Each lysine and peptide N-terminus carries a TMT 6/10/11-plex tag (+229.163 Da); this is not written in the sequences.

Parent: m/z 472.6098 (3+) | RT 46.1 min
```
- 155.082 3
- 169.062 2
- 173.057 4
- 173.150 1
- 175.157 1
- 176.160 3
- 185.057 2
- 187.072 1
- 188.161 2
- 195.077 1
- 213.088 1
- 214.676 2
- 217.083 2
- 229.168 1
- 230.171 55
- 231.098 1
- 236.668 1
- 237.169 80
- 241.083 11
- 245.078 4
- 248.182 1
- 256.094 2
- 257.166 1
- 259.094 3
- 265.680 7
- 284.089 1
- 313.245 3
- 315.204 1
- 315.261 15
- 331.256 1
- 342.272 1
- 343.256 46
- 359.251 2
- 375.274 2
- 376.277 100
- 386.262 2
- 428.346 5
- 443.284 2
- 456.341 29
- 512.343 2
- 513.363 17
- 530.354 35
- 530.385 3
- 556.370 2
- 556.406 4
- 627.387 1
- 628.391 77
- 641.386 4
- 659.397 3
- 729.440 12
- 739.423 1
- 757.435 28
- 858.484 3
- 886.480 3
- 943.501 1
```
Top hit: LIGDEEGPK, probability 99%
PTMs: only the fixed ones
Elemental formula: C57[13C]8H108N12[15N]2O20
Calculated mass: 1414.8073 Da
Share of listed intensity explained: 93%
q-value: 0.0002
From protein: RE45833p (Fundc1, Q9VL16)
Protein positions: 126-134
Organism: Drosophila melanogaster
Order not fixed by the main ion series: none
Assignments:
* 376.277 = y1
* 237.169 = y2^2
* 628.391 = b4
* 230.171 = tag ion
* 343.256 = b1
* 530.354 = y3
* 456.341 = b2
* 757.435 = b5
* 513.363 = b3
* 315.261 = a1
* 729.440 = a5
* 241.083 = internal-EE-H2O
* 265.680 = y3^2
* 428.346 = a2
* 641.386 = y4-H2O
* 173.057 = internal-GD
* 245.078 = internal-DE
* 259.094 = internal-EE
* 155.082 = internal-GP
* 886.480 = b6
* 659.397 = y4
* 858.484 = a6
* 169.062 = internal-EG-H2O
* 359.251 = y1-NH3
* 512.343 = y3-H2O
* 217.083 = internal-DE-CO
* 943.501 = b7
* 257.166 = y3-NH3^2
* 187.072 = internal-EG
* 739.423 = b5-H2O
* 231.098 = internal-EE-CO

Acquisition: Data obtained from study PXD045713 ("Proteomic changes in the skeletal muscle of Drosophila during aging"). This sample is of Drosophila melanogaster origin. Thoraces (50 per sample) homogenised in 8 M urea, LysC/trypsin digestion, TMT 10-plex labelling, pooled, basic pH reverse-phase fractionation, acidic pH C18 nanoLC-MS/MS on Orbitrap Fusion, data-dependent HCD. The sample: run type: fraction series; strain: w1118; material: thorax (skeletal muscle), male; mixed conditions: age 1 week and 8 weeks; fraction: 11. Protease: trypsin. Acquired on Orbitrap Fusion with HCD.